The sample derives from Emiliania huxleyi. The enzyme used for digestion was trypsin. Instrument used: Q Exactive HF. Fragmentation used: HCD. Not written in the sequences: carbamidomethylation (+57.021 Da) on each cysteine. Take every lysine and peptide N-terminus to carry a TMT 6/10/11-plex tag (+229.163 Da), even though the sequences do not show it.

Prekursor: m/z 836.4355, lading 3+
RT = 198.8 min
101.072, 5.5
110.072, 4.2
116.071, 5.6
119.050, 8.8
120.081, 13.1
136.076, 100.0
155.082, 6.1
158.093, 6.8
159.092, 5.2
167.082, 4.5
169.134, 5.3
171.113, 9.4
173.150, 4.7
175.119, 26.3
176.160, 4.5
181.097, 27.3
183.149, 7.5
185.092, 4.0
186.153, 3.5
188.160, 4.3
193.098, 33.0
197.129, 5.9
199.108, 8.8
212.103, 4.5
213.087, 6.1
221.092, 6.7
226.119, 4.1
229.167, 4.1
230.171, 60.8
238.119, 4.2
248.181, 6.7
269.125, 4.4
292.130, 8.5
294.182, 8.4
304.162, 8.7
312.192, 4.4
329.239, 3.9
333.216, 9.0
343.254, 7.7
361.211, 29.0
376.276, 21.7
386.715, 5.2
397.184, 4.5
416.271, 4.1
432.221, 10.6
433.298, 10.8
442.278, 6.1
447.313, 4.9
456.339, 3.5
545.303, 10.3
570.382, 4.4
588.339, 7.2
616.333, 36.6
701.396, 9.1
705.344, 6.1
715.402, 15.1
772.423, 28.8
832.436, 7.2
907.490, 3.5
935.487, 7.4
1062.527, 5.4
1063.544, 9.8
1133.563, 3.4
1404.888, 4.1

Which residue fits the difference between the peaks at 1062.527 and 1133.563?
The separation is 71.036, consistent with alanine (A) at residue mass 71.037.

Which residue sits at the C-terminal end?
It is arginine (R).

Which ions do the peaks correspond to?
136.076 immonium Y; 230.171 tag ion; 616.333 b4; 193.098 GY-CO internal; 361.211 b1; 772.423 b6; 181.097 PT-H2O internal; 175.119 y1; 715.402 b5; 432.221 y3; 1063.544 b8; 171.113 AV internal; 701.396 y6; 333.216 a1; 199.108 PT internal; 304.162 y2; 292.130 YQ internal; 294.182 PTL-H2O internal; 935.487 b7; 832.436 y7; 588.339 a4; 158.093 y1-NH3; 221.092 GY internal; 101.072 immonium Q; 1062.527 y9; 167.082 PS-H2O internal; 312.192 PTL internal; 226.119 QP internal; 185.092 PS internal; 907.490 a7; 1133.563 y10

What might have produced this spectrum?
1) MPSAVGYQPTLATEMGVLQER: confident